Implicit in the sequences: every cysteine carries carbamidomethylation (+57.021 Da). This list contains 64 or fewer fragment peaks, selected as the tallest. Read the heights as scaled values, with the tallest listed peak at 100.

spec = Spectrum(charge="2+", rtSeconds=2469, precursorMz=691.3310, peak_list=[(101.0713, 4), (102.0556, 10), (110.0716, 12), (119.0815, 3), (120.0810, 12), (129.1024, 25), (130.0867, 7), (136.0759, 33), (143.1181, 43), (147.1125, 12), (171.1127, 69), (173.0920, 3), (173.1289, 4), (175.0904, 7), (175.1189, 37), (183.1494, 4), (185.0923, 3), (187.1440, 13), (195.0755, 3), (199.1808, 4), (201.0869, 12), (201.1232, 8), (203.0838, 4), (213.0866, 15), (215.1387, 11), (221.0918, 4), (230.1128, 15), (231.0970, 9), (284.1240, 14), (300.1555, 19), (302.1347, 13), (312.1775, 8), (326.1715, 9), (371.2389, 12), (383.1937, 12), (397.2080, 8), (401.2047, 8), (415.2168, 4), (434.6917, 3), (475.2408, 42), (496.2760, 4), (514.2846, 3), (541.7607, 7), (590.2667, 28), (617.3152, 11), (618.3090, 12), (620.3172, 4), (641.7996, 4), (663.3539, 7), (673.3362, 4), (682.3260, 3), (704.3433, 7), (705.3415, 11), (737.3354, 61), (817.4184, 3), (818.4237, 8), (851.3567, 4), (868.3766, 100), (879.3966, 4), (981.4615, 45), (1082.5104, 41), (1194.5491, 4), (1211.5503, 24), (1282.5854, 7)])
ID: VAETLMFDYHR
How sure: 0.99
Calculated mass: 1380.6496 Da
Explained intensity: 78%
Backbone bonds with an ion: 10 of 10
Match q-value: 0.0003
Residues the ladder does not order: none
Explained peaks: imm(E) 102.0556 | imm(H) 110.0716 | imm(F) 120.0810 | imm(Y) 136.0759 | a2 143.1181 | b2 171.1127 | int AE-CO 173.0920 | y1 175.1189 | int TL-CO 187.1440 | int AE 201.0869 | int ET-H2O 213.0866 | int TL 215.1387 | int ET 231.0970 | int AET-H2O 284.1240 | b3 300.1555 | int AET 302.1347 | y2 312.1775 | b4-H2O 383.1937 | b4 401.2047 | int AETL 415.2168 | y6++ 434.6917 | y3 475.2408 | b5-H2O 496.2760 | b5 514.2846 | y8++ 541.7607 | y4 590.2667 | y10++ 641.7996 | precursor-H2O++ 682.3260 | y5 737.3354 | y6-NH3 851.3567 | y6 868.3766 | y7 981.4615 | y8 1082.5104 | y9 1211.5503 | y10 1282.5854

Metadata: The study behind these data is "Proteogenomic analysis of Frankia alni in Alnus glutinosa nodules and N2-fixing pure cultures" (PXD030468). Recorded for this sample: organism: Frankia alni; strain: ACN14a. The peptides result from digestion with trypsin. Mass spectrometer used: Q Exactive HF.